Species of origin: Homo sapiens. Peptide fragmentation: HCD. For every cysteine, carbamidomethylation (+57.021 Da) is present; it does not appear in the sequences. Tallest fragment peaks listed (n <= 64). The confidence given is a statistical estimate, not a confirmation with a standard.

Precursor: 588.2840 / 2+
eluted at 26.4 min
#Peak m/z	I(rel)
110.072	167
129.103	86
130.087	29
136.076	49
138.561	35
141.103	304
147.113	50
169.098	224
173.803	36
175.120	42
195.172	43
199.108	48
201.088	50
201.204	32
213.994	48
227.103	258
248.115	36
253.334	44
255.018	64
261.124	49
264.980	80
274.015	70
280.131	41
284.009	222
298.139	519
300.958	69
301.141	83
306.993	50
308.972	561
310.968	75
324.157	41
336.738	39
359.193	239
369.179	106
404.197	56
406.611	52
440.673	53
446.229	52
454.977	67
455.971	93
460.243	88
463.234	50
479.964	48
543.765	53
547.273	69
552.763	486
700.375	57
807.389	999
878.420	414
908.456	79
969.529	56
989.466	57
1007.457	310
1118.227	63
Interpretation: APEAPYTSPDK
Confidence in the match: 99%
Chemical formula: C52H78N12O19 | Calculated mass: 1174.5506 Da | Intensity explained: 64% | Bond coverage: 8 of 10 | Protein match: Sister chromatid cohesion protein PDS5 homolog B (PDS5B, Q9NTI5) | Species: Homo sapiens | Observed mass: 1174.553 Da | Residues the ladder does not order: P5-Y6, P9-D10
Peaks accounted for: 129.103 -> y1-H2O, 130.087 -> y1-NH3, 136.076 -> imm Y, 141.103 -> a2, 147.113 -> y1, 169.098 -> b2, 199.108 -> int PE-CO, 201.088 -> int EA, 227.103 -> int PE, 261.124 -> int PY, 280.131 -> b3-H2O, 298.139 -> b3, 359.193 -> y3, 369.179 -> b4, 404.197 -> y7^2, 446.229 -> y4, 543.765 -> y10-H2O^2, 547.273 -> y5, 552.763 -> y10^2, 807.389 -> y7, 878.420 -> y8, 989.466 -> y9-H2O, 1007.457 -> y9